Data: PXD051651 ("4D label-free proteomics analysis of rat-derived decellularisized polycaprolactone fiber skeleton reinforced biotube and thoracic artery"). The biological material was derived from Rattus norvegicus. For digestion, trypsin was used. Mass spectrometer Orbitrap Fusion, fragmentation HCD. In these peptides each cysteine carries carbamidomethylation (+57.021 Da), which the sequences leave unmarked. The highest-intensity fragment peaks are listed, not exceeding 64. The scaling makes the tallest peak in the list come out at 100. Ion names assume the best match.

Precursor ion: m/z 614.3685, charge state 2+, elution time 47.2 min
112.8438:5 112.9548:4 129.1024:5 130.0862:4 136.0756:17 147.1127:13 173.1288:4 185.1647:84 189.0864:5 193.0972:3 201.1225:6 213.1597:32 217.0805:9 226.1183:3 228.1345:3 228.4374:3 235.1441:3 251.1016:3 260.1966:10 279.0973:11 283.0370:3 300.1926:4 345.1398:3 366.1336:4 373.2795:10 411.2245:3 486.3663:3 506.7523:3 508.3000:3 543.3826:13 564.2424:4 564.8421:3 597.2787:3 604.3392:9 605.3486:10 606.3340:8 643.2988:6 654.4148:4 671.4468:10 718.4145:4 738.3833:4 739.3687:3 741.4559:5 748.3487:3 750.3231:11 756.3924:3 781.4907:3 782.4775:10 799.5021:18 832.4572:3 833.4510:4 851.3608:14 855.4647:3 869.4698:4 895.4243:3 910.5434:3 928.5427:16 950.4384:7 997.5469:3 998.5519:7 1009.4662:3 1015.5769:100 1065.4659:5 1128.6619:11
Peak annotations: 147.1127 = y1 | 260.1966 = y2 | 373.2795 = y3 | 486.3663 = y4 | 543.3826 = y5 | 671.4468 = y6 | 799.5021 = y7 | 928.5427 = y8 | 1015.5769 = y9 | 508.3000 = y9^2 | 1128.6619 = y10 | 564.8421 = y10^2 | 213.1597 = b2 | 300.1926 = b3 | 855.4647 = b8 | 129.1024 = y1-H2O | 130.0862 = y1-NH3 | 654.4148 = y6-NH3 | 782.4775 = y7-NH3 | 910.5434 = y8-H2O | 998.5519 = y9-NH3 | 411.2245 = b4-H2O | 185.1647 = a2 | 173.1288 = int(LS-CO) | 189.0864 = int(SE-CO) | 201.1225 = int(LS) | 217.0805 = int(SE) | 345.1398 = int(SEQ)
Suggested sequence: VLSEQQGLLLK, 99%
Modified residues: none
Mass error: -0.8 ppm
Explained intensity: 68%
Protein match: Major vault protein (Mvp, Q62667)
Position in protein: 325-335
Organism: Rattus norvegicus
Specificity: one end was not made by the enzyme
Order not fixed by the main ion series: none